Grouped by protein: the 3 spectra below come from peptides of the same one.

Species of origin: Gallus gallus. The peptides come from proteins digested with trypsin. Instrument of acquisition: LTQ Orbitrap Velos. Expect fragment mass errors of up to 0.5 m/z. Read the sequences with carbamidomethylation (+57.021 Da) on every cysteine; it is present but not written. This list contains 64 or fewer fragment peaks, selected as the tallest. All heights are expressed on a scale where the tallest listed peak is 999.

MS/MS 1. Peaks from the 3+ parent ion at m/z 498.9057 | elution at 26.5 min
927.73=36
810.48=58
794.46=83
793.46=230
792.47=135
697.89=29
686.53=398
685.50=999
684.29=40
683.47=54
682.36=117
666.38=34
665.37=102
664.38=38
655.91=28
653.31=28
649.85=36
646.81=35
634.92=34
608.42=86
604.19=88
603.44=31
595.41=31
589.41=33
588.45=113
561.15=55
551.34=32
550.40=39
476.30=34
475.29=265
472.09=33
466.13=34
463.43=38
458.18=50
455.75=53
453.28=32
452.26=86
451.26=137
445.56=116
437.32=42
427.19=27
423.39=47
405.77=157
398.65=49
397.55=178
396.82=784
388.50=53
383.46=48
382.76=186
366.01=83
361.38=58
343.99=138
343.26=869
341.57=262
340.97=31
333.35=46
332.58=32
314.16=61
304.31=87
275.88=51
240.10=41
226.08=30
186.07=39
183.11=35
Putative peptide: QCAHAGGQPLNWR (99%)
Fragment ions: 304.31 b6-H2O²⁺ | 341.57 b7²⁺ | 343.26 y2-H2O or y5²⁺ | 361.38 y2 | 396.82 b8-H2O²⁺ | 405.77 b8²⁺ | 445.56 b9-H2O²⁺ | 475.29 y3 | 476.30 y3 13C | 550.40 b5-H2O | 588.45 y4 | 589.41 y4 13C | 604.19 y11²⁺ | 664.38 b7-H2O | 665.37 b7-NH3 | 666.38 b7-NH3 13C | 682.36 b7 | 683.47 b7 13C | 685.50 y5 | 686.53 y5 13C | 792.47 b8-H2O | 810.48 b8 | 927.73 y8

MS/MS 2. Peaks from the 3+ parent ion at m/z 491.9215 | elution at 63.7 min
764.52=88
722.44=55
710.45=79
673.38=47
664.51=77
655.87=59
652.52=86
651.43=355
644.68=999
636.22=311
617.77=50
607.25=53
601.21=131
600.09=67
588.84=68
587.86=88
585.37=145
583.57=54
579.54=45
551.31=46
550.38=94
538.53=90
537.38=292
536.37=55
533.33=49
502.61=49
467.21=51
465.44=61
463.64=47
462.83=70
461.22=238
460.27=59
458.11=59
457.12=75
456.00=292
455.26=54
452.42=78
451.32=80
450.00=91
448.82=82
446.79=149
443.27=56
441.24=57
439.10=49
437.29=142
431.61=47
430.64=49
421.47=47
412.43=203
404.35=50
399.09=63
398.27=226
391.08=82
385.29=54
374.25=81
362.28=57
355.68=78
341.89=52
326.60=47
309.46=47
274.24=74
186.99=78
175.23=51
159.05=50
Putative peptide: GELHICLNYQVK (99%)
Fragment ions: 374.25 y3 | 412.43 b7²⁺ | 437.29 b4 | 462.83 y7²⁺ | 537.38 y4 | 538.53 y4 13C | 550.38 b5 | 551.31 b5 13C | 587.86 y9²⁺ | 644.68 y10²⁺ | 651.43 y5 | 652.52 y5 13C | 710.45 b6 | 764.52 y6

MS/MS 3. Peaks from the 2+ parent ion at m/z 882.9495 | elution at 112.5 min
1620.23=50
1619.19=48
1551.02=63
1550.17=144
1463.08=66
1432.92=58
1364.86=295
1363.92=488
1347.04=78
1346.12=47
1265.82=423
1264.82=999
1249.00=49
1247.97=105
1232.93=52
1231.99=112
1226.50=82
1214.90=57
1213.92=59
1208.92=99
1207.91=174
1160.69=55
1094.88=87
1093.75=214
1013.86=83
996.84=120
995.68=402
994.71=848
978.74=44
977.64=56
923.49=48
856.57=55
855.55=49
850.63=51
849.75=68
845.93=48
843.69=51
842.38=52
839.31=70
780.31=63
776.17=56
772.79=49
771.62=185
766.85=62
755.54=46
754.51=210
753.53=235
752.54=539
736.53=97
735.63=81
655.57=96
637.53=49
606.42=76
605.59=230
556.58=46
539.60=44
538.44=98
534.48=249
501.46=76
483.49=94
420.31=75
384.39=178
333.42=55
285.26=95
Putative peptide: SQSVVGNVLEFANSWK (99%)
Fragment ions: 285.26 b3-H2O | 333.42 y2 | 384.39 b4-H2O | 420.31 y3 | 483.49 b5-H2O | 501.46 b5 | 534.48 y4 | 538.44 y9-H2O²⁺ | 605.59 y5 | 606.42 y5 13C | 655.57 b7-NH3 | 735.63 y6-NH3 | 752.54 y6 | 753.53 y6 13C | 771.62 b8 | 772.79 b8 13C | 977.64 y8-NH3 | 978.74 y8-NH3 13C | 994.71 y8 | 995.68 y8 13C | 1013.86 b10 | 1093.75 y9 | 1094.88 y9 13C | 1160.69 b11 | 1207.91 y10 | 1208.92 y10 13C | 1213.92 b12-H2O | 1231.99 b12 | 1232.93 b12 13C | 1264.82 y11 | 1265.82 y11 13C | 1363.92 y12 | 1364.86 y12 13C | 1432.92 b14 | 1463.08 y13 | 1550.17 y14 | 1551.02 y14 13C

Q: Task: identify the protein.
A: VWFD domain-containing protein (MUC5ACL, A0A8V0ZTK4).